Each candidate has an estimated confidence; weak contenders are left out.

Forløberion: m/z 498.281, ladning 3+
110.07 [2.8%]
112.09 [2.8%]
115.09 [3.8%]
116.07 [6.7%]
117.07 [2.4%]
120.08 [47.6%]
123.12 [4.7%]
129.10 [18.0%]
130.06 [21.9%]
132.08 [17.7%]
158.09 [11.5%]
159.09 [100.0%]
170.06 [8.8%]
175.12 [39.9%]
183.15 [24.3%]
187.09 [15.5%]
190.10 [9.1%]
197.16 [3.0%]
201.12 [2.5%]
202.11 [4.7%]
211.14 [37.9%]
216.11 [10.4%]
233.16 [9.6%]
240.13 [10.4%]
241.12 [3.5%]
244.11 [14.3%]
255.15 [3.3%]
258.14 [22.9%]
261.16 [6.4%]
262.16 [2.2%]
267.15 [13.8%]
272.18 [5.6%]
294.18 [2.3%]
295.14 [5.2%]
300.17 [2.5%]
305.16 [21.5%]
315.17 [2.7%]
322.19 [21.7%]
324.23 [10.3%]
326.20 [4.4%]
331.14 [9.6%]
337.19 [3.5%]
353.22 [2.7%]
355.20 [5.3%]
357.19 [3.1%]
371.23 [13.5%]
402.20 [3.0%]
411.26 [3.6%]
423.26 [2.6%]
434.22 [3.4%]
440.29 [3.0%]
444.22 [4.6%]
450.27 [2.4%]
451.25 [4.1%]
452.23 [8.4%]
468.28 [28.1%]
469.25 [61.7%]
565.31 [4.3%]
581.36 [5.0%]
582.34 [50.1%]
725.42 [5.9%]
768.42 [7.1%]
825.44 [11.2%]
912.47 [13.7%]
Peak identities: [(175.12, "y1"), (322.19, "y2"), (469.25, "y3"), (582.34, "y4"), (768.42, "y5"), (825.44, "y6"), (912.47, "y7"), (258.14, "b2"), (355.20, "b3"), (468.28, "b4"), (581.36, "b5"), (725.42, "b7"), (158.09, "y1-17"), (305.16, "y2-17"), (452.23, "y3-17"), (565.31, "y4-17"), (240.13, "b2-18"), (241.12, "b2-17"), (337.19, "b3-18"), (450.27, "b4-18"), (451.25, "b4-17"), (440.29, "a4"), (183.15, "int PL-28"), (201.12, "int IS"), (211.14, "int PL"), (216.11, "int GW-28"), (233.16, "int LF-28"), (244.11, "int GW"), (261.16, "int LF"), (267.15, "int FF-28"), (272.18, "int WL-28"), (295.14, "int FF"), (300.17, "int WL"), (324.23, "int PLI"), (331.14, "int SGW"), (357.19, "int GWL"), (371.23, "int LISG"), (411.26, "int PLIS"), (444.22, "int ISGW"), (112.09, "R-17 immonium"), (120.08, "F immonium"), (159.09, "W immonium")]
Rank 1: KEPLISGWLFFR - very strong
Modifications: none
Chemical formula: C74H109N17O16
Matched intensity: 82%
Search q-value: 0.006
Residues whose order the peaks leave open: K1-E2

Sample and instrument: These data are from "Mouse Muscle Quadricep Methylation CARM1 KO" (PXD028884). The origin of the sample is Mus musculus. Experimental condition: material: quadriceps muscle; genotype: CARM1 muscle knockout; extract: monomethyl arginine immunoaffinity enrichment. Proteins were subjected to digestion with trypsin. Mass spectrometer: Q Exactive HF. Fragmentation method: HCD.